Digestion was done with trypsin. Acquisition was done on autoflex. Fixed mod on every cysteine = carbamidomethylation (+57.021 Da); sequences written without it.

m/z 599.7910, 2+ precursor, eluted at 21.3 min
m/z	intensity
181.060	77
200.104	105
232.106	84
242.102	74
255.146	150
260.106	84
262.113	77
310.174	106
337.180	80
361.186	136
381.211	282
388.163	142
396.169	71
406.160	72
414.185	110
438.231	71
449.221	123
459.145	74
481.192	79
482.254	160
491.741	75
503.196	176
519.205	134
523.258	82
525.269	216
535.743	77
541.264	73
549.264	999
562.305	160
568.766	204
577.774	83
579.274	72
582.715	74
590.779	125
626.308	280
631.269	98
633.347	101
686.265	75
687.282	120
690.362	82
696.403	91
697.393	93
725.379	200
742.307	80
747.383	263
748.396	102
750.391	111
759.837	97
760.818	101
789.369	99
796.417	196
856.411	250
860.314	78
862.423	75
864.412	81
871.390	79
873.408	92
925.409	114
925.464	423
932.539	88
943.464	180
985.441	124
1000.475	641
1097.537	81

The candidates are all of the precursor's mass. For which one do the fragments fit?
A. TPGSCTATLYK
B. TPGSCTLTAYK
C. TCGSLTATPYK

B, namely TPGSCTLTAYK.

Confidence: 0.99
Fragment matches:
310.174 y2
381.211 y3
482.254 y4
696.403 y6
856.411 y7
943.464 y8
1000.475 y9
1097.537 y10
549.264 y10++
503.196 b5
491.741 y9-H2O++
871.390 b9-H2O
590.779 p-H2O++